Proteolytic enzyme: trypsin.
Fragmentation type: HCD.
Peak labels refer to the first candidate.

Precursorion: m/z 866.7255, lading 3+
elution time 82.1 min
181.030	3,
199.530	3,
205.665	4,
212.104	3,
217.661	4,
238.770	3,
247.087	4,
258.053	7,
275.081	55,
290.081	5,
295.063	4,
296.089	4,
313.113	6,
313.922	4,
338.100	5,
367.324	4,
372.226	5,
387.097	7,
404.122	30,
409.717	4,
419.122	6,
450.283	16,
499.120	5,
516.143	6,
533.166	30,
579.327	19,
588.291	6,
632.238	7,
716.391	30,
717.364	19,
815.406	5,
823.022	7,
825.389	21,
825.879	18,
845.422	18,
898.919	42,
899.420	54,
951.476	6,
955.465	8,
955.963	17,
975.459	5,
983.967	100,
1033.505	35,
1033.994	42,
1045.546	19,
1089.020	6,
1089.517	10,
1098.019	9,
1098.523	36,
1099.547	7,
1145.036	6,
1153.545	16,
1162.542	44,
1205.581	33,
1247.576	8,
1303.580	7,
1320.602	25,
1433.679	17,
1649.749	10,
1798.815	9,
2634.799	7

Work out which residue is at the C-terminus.
Lysine, i.e. K.

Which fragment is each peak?
983.967,y(16)++
275.081,b(2)+
899.420,y(14)++ iso1
1162.542,y(19)++
898.919,y(14)++
1033.505,y(17)++
1205.581,y(9)+
533.166,b(4)+
716.391,y(5)+
404.122,b(3)+
1320.602,y(10)+
825.389,y(13)++
1045.546,y(8)+
579.327,y(4)+
845.422,y(6)+
955.963,y(15)++ iso1
1433.679,y(11)+
450.283,y(3)+
1153.545,y(19)-H2O++
1649.749,y(13)+
1089.517,y(18)-NH3++
1098.019,y(18)++
955.465,y(15)++
1303.580,y(10)-NH3+
387.097,b(3)-NH3+
632.238,b(5)+
258.053,b(2)-NH3+
1089.020,y(18)-H2O++
419.122,C(cam)EE internal
516.143,b(4)-NH3+
975.459,y(16)-NH3++
290.081,C(cam)E internal
247.087,a(2)+

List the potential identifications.
NC(cam)EEVGLFSELDC(cam)SLEHEFRK
Certainty: high

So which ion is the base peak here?
m/z 983.967 is identified as y(16)++, representing the last 16 residues (GLFSELDCSLEHEFRK), charge 2+.

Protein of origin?
Cyclic AMP-responsive element-binding protein 5 (CREB5, Q02930), residues 68 to 88.

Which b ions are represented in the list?
b2, b3, b4 and b5.

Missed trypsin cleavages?
Count: 1. Location: after R20.